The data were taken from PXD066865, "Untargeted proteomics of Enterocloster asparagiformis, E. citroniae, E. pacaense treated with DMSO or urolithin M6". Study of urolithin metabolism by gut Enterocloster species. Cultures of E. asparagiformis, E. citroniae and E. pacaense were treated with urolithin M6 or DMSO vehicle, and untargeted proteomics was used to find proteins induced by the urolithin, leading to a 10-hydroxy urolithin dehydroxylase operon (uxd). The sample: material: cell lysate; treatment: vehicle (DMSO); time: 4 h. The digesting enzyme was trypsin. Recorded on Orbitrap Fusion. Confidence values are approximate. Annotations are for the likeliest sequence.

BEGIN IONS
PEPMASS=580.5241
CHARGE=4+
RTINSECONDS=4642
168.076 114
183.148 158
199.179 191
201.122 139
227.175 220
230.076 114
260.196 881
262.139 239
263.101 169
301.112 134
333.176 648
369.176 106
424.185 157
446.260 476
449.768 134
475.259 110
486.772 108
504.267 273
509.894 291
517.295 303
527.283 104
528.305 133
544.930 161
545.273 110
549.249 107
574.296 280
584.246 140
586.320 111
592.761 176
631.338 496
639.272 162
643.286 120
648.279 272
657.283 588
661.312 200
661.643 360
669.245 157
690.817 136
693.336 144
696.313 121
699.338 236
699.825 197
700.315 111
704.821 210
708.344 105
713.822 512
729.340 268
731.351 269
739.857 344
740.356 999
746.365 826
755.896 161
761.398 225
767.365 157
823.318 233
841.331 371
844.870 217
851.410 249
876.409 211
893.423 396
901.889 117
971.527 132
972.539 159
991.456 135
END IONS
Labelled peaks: internal-DN at 230.08 | y2 at 262.14 | internal-FD at 263.10 | internal-DNA at 301.11 | y3 at 333.18 | y4 at 446.26 | y5 at 517.30 | b10++ at 549.25 | b11-NH3++ at 584.25 | b11++ at 592.76 | y6 at 631.34 | b12-H2O++ at 648.28 | b12++ at 657.28 | b6 at 669.25 | b13-H2O++ at 704.82 | b13++ at 713.82 | y7-NH3 at 729.34 | y7 at 746.37 | b8-H2O at 823.32 | b8 at 841.33 | b15++ at 844.87 | y8-NH3 at 876.41 | b16++ at 901.89
Likeliest peptide: VSHDDDATKQSELFDNAIADK
Match probability: 0.99
PTMs: none; Molecular formula: C97H151N27O39; Calculated monoisotopic mass: 2318.0662 Da; Explained intensity: 44%; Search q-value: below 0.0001; Source protein: D-ribose ABC transporter substrate-binding protein (WMQ36_02005, A0ABV1D021); Residues: 110-130; Organism: Enterocloster hominis